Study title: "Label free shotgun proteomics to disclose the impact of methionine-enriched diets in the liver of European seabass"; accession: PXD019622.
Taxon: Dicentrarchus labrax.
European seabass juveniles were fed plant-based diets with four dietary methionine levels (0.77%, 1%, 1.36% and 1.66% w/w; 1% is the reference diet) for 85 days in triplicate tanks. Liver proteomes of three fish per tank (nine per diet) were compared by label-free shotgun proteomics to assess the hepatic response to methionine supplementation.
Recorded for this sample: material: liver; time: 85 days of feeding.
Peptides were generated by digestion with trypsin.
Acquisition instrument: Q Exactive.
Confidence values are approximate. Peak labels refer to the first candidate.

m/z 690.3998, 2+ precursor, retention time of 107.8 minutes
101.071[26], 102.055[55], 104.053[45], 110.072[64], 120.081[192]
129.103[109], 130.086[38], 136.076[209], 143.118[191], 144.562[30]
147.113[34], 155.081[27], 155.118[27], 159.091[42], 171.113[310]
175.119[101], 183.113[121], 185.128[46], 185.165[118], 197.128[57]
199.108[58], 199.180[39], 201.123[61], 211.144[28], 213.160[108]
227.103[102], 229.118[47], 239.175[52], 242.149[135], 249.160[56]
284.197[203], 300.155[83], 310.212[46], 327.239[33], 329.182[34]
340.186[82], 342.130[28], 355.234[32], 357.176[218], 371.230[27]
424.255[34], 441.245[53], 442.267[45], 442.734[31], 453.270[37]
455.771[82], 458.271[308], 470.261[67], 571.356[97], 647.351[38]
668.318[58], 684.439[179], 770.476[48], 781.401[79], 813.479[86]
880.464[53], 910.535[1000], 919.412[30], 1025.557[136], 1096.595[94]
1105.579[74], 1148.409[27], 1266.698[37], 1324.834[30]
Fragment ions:
- Imm-E, 102.055
- a2, 143.118
- b2, 171.113
- y1, 175.119
- int(LA), 185.128
- int(PE-CO), 199.108
- int(LP), 211.144
- int(PE), 227.103
- int(GLA), 242.149
- b3, 284.197
- int(LAD), 300.155
- a4, 327.239
- int(PEL), 340.186
- int(DPE), 342.130
- b4, 355.234
- int(GLAD), 357.176
- y4-NH3, 441.245
- a5, 442.267
- int(PELL), 453.270
- y8²⁺, 455.771
- y4, 458.271
- b5, 470.261
- y5, 571.356
- y6, 684.439
- y7, 813.479
- y8, 910.535
- y9, 1025.557
- y10, 1096.595
- y12, 1266.698
Proposed peptides: {"IGLADPELLPSVR": "99%"}
Mods: none
Formula: C62H106N16O19
Calculated mass: 1378.7820 Da
Precursor mass error: +2.2 ppm
Intensity explained: 65%
Backbone bonds with an ion: 10 of 12
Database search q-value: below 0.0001
Observed mass: 1378.785 Da
Order taken from the database: P10-V12
Probable second peptide in the scan: YLGPAVLMQAYR (2+), giving y5 668.318, y6 781.401, y7 880.464, y10 1105.579